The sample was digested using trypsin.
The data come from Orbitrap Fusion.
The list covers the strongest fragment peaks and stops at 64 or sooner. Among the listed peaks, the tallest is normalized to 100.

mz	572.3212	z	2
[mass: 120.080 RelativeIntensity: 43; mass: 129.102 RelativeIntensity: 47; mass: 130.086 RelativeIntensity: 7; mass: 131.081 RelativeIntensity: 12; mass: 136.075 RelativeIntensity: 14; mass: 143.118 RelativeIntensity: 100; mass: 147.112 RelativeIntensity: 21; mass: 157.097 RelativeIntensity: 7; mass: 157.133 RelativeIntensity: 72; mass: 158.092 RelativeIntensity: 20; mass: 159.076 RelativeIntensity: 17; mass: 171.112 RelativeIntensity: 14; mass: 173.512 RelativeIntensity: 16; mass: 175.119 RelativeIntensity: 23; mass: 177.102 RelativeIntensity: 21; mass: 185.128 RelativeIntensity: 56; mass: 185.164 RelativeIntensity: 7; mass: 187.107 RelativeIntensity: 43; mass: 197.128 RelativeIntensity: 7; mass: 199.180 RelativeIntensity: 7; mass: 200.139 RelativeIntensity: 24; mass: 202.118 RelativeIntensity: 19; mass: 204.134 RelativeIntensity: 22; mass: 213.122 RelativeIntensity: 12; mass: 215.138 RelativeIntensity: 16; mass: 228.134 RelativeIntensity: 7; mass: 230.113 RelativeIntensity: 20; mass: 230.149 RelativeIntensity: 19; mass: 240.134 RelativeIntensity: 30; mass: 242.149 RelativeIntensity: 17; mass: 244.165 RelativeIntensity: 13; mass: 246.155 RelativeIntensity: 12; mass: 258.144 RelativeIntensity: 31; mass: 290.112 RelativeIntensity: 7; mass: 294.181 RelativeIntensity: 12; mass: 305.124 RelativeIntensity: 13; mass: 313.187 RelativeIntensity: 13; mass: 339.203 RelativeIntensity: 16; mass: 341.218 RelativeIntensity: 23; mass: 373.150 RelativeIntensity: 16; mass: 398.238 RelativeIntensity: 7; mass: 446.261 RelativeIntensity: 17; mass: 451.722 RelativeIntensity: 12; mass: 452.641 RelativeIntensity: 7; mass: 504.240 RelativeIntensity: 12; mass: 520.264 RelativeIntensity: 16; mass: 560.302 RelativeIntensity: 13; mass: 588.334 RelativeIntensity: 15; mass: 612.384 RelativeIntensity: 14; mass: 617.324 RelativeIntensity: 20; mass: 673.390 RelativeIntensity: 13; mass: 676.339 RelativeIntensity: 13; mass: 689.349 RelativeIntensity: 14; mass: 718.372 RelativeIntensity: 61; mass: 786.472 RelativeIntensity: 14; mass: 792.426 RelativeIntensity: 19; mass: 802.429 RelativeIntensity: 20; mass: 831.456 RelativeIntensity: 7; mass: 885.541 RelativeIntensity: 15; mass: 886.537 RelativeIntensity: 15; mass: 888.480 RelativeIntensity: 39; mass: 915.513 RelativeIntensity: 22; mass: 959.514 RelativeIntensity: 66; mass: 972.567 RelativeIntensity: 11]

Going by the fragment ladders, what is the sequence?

At charge 2+, a precursor m/z of 572.3212 gives a neutral mass of 1142.628 Da.

y series read C-terminus first; origin at water plus a proton (19.018):
y1 175.119: +156.101 = R
y2 246.155: +71.036 = A
y4 504.240: +258.085 = perhaps E + E
y5 617.324: +113.084 = L/I
y6 718.372: +101.048 = T
y7 831.456: +113.084 = L/I
y8 888.480: +57.024 = G
y9 959.514: +71.034 = A
What is left from the last y ion to MH+: 184.12 = a gap, perhaps A + L/I

The b series goes from the N-terminus, and its starting value is a proton (1.007):
b2 185.128: +184.121 = a gap, perhaps A + L/I
b 313.187: +128.059 = a gap, perhaps Q, or A + G

Reading, N- to C-terminus: <gap 184.121>AGLTL<gap 258.085>AR (unresolved stretches are given as masses). Read L as L or I.

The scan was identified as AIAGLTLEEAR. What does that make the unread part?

184.121: AI, 184.121 by calculation
258.085: EE, 258.085 by calculation
Total: 1142.630 Da calculated, 1142.628 Da from the precursor.

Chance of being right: 99%
Interpreted peaks:
157.133 → a2
158.092 → y1-NH3
175.119 → y1
185.128 → b2
242.149 → int IAG
246.155 → y2
313.187 → b4
504.240 → y4
617.324 → y5
718.372 → y6
831.456 → y7
888.480 → y8
959.514 → y9